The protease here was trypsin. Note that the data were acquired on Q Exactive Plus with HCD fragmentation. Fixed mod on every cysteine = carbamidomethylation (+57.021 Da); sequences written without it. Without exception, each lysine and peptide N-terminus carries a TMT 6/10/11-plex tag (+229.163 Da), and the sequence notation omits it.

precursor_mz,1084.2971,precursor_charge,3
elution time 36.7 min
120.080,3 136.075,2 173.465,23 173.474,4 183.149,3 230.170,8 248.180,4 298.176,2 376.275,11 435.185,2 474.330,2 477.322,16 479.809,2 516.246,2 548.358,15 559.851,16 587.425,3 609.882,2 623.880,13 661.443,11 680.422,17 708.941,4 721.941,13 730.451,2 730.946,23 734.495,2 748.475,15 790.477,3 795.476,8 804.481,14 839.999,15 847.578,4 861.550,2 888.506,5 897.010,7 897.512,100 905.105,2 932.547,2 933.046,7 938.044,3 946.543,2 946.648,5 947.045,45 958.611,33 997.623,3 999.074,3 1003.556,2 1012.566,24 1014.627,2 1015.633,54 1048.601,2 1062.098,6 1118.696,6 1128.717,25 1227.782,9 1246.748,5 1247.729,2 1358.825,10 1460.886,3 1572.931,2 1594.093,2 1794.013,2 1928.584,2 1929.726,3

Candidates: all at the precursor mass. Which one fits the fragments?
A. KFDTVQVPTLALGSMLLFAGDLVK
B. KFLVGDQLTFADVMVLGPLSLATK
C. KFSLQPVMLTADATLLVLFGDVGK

Pick B, KFLVGDQLTFADVMVLGPLSLATK. Matching the b and y ions to the spectrum gives 3 for A, 32 for B and 3 for C.

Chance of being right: 0.90
Labelled peaks:
120.080	F immonium
230.170	tag ion
298.176	int. PLS
376.275	y(1)
435.185	int. TFAD
477.322	y(2)
479.809	y(7)(2+)
548.358	y(3)
559.851	b(6)(2+)
587.425	b(1)
623.880	b(7)(2+)
661.443	y(4)
680.422	b(8)(2+)
721.941	b(9)-H2O(2+)
730.946	b(9)(2+)
734.495	b(2)
748.475	y(5)
795.476	b(10)-H2O(2+)
804.481	b(10)(2+)
839.999	b(11)(2+)
847.578	b(3)
861.550	y(6)
888.506	b(12)-H2O(2+)
897.512	b(12)(2+)
938.044	b(13)-H2O(2+)
946.543	y(16)(2+)
946.648	b(4)
947.045	b(13)(2+)
958.611	y(7)
997.623	y(8)-H2O
1003.556	b(14)-H2O(2+)
1012.566	b(14)(2+)
1015.633	y(8)
1062.098	b(15)(2+)
1118.696	b(6)
1128.717	y(9)
1227.782	y(10)
1246.748	b(7)
1358.825	y(11)
1460.886	b(9)
1572.931	y(13)
1794.013	b(12)